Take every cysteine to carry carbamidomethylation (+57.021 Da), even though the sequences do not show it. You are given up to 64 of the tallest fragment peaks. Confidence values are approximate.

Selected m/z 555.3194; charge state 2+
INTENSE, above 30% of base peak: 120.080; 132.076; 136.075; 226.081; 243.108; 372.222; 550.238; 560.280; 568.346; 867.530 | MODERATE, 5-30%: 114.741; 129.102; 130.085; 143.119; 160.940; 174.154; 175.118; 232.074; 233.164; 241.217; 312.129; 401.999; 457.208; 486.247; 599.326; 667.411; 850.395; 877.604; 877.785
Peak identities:
372.222 y3
867.530 y8
568.346 y5
226.081 b2-NH3
243.108 b2
667.411 y6
129.102 y1-H2O
130.085 y1-NH3
312.129 b3-H2O
Proposed sequence: NQSIVPVPQK
Probability: 90%
Mods: none
Chemical formula: C49H84N14O15
Calculated monoisotopic mass: 1108.6241 Da
Precursor error: +0.2 ppm
Bonds covered: 4 of 9
From protein: ZZ-type domain-containing protein (GSPATT00012330001, A0D189)
Position in protein: 64-73
Organism: Paramecium tetraurelia
Measured neutral mass: 1108.624 Da

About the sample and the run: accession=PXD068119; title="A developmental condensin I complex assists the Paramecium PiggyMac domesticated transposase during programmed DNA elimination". The biological source of the sample is Paramecium tetraurelia. Proteolysis: trypsin. The mass spectrometer used for acquisition was timsTOF Pro 2.